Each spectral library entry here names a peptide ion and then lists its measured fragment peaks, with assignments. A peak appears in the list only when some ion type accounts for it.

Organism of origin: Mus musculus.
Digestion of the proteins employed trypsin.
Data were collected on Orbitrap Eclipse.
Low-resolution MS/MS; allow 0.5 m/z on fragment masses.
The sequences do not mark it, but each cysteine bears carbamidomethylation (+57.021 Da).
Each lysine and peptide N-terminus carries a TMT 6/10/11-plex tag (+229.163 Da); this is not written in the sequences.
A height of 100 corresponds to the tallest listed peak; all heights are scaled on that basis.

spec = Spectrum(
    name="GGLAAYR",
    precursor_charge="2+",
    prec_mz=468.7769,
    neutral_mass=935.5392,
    msms=[(259.09, 4, "a_1"), (287.12, 6, "b_1"), (321.18, 22, "y_2-NH3"), (338.17, 6, "y_2"), (344.17, 13, "b_2"), (392.21, 7, "y_3-NH3"), (409.12, 4, "y_3"), (429.35, 17, "a_3"), (457.31, 39, "b_3"), (463.18, 3, "y_4-NH3"), (480.22, 7, "y_4"), (500.34, 9, "a_4"), (528.32, 100, "b_4"), (529.31, 4, "b_4 13C"), (571.40, 21, "a_5"), (599.40, 99, "b_5"), (650.35, 7, "y_6"), (762.42, 16, "b_6")]
)
Certainty: very strong

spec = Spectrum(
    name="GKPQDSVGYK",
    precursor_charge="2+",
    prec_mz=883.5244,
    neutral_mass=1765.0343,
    msms=[(259.19, 9, "a_1"), (287.22, 18, "b_1"), (376.31, 60, "y_1"), (539.36, 26, "y_2"), (596.38, 57, "y_3"), (616.49, 100, "a_2"), (644.49, 90, "b_2"), (695.45, 18, "y_4"), (782.45, 60, "y_5"), (841.51, 9, "a_4"), (869.50, 13, "b_4"), (897.59, 15, "y_6"), (967.49, 8, "b_5-NH3"), (984.58, 91, "b_5"), (985.48, 16, "b_5 13C"), (1043.62, 9, "a_6"), (1071.62, 22, "b_6"), (1122.55, 64, "y_8"), (1123.61, 8, "y_8 13C"), (1142.65, 20, "a_7"), (1170.65, 10, "b_7"), (1227.71, 12, "b_8"), (1362.71, 9, "a_9")]
)
Certainty: very strong

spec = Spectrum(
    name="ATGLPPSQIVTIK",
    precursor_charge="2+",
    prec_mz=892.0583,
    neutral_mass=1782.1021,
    msms=[(273.26, 12, "a_1"), (301.24, 26, "b_1"), (376.28, 30, "y_1"), (402.24, 14, "b_2"), (431.43, 10, "a_3"), (441.16, 9, "b_3-H2O"), (459.33, 77, "b_3"), (489.39, 19, "y_2"), (544.45, 72, "a_4"), (572.35, 100, "b_4"), (590.49, 42, "y_3"), (606.33, 34, "y_9++"), (669.47, 6, "b_5"), (689.51, 20, "y_4"), (802.47, 13, "y_5"), (836.46, 6, "b_7-NH3"), (981.54, 6, "b_8"), (1094.65, 9, "b_9"), (1114.78, 20, "y_8"), (1193.74, 12, "b_10"), (1211.80, 77, "y_9")]
)
Certainty: very strong